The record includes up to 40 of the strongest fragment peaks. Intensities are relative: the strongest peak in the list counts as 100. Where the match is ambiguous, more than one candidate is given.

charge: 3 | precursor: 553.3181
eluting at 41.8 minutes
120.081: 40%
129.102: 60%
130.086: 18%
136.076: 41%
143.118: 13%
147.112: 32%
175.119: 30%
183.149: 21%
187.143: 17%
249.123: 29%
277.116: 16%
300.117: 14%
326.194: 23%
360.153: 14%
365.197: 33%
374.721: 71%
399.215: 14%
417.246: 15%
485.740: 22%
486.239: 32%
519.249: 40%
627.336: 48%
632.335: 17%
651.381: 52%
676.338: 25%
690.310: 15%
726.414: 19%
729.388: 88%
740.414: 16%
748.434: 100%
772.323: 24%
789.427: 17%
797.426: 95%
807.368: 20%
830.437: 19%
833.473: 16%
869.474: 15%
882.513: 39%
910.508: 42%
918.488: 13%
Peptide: QRPSTGIGLPPPPGGVK
Match confidence: high
Elemental formula: C74H124N22O21
Precursor mass error: +0.8 ppm
Intensity explained: 43%
Cleavages seen: 4 of 16
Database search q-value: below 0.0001
Protein match: NECAP PHear domain-containing protein (A0A7M7QHG1)
Position in protein: 178-194
Organism: Nasonia vitripennis
Interpreted peaks: 129.102 is y1-H2O+, 130.086 is y1-NH3+, 147.112 is y1+, 326.194 is y7++, 374.721 is y8++, 399.215 is b8++, 651.381 is y7+, 748.434 is y8+, 797.426 is b8+, 882.513 is a9+, 910.508 is b9+

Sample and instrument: The sample under study is from Nasonia vitripennis. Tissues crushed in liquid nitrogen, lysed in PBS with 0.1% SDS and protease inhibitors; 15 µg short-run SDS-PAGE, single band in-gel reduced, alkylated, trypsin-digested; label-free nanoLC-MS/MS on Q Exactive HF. Proteins were subjected to digestion with trypsin. The mass spectrometer used for acquisition was Q Exactive HF.